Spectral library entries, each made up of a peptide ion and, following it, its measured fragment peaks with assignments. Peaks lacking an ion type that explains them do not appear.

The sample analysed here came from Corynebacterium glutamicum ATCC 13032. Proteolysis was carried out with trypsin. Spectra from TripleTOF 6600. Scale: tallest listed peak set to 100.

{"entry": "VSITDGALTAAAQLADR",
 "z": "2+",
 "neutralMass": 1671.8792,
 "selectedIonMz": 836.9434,
 "m_z": [175.120, 506.273, 585.310, 673.361, 744.389, 815.439, 916.484, 1029.553, 1157.630, 1272.661],
 "abundance": [82, 38, 28, 46, 66, 45, 64, 41, 100, 57],
 "ann": ["y1", "y10-H2O++", "y5-NH3", "y6", "y7", "y8", "y9", "y10", "y12", "y13"]}
Match probability: 99%

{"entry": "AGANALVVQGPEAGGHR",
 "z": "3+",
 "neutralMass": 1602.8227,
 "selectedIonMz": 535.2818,
 "m_z": [101.071, 110.071, 158.093, 175.119, 243.109, 257.124, 295.151, 368.156, 385.183, 426.219, 445.722, 497.254, 608.286, 626.309, 723.347, 780.369, 891.411, 908.436, 1007.505, 1106.589],
 "abundance": [23, 17, 18, 64, 33, 15, 17, 30, 31, 40, 10, 83, 22, 18, 44, 100, 31, 53, 33, 12],
 "ann": ["a2", "immonium H", "y1-NH3", "y1", "int GAN", "int ANA", "y2-NH3", "b5-NH3", "b5", "y4", "y9-H2O++", "y5", "y6-H2O", "y6", "y7", "y8", "y9-NH3", "y9", "y10", "y11"]}
Match probability: 99%